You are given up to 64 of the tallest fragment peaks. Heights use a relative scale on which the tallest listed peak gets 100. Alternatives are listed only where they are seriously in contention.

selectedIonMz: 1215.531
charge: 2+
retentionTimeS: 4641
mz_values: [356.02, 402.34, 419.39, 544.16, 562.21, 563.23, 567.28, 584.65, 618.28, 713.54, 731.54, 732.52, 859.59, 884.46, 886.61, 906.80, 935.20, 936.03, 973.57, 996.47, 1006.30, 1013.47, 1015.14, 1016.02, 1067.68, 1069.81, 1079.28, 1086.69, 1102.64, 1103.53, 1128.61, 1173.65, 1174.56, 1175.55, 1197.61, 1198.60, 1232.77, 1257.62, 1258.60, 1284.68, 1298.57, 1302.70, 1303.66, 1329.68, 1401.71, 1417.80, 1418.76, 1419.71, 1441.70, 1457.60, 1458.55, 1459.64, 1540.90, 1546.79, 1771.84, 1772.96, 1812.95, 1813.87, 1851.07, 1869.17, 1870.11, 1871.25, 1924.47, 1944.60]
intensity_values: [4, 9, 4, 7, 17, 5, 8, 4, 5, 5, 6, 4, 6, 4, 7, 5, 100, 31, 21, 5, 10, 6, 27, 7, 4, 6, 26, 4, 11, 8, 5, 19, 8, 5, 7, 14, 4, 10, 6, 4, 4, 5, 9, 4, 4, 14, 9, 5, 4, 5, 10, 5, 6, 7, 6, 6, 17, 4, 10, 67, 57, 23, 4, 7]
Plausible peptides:
#1 C[+57.0215]LQC[+57.0215]PPQEDEAENQLEEVNK (prob. 99%)
Mods: carbamidomethylation on C1 and carbamidomethylation on C4 | Chemical formula: C98H156N28O40S2 | Theoretical neutral mass: 2429.0475 Da | Backbone bonds with an ion: 13 of 19
Assigned peaks: 402.34 is b3 | 562.21 is b4 | 563.23 is b4 M+1 | 713.54 is y6-H2O | 731.54 is y6 | 732.52 is y6 M+1 | 859.59 is y7 | 884.46 is b7 | 886.61 is y15^2 | 935.20 is y16^2 | 973.57 is y8 | 996.47 is b8-NH3 | 1006.30 is y17-H2O^2 | 1013.47 is b8 | 1015.14 is y17^2 | 1079.28 is y18^2 | 1102.64 is y9 | 1103.53 is y9 M+1 | 1128.61 is b9 | 1173.65 is y10 | 1174.56 is y10 M+1 | 1257.62 is b10 | 1258.60 is b10 M+1 | 1284.68 is y11-H2O | 1302.70 is y11 | 1417.80 is y12 | 1418.76 is y12 M+1 | 1457.60 is b12 | 1546.79 is y13 | 1771.84 is y15 | 1772.96 is y15 M+1 | 1812.95 is b15 | 1813.87 is b15 M+1 | 1869.17 is y16 | 1870.11 is y16 M+1

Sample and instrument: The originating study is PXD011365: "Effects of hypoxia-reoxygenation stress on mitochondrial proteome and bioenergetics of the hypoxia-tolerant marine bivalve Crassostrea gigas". The sample was obtained from Magallana gigas. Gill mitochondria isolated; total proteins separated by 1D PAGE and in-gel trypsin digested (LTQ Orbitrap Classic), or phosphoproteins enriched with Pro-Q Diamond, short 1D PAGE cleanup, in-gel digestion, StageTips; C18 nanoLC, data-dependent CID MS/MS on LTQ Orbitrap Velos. Recorded for this sample: material: gill mitochondria; extract: phosphoprotein-enriched mitochondrial proteins. Cleaved with trypsin. Note that fragmentation was by CID. Fragments were measured at unit resolution, so match them within 0.5 m/z.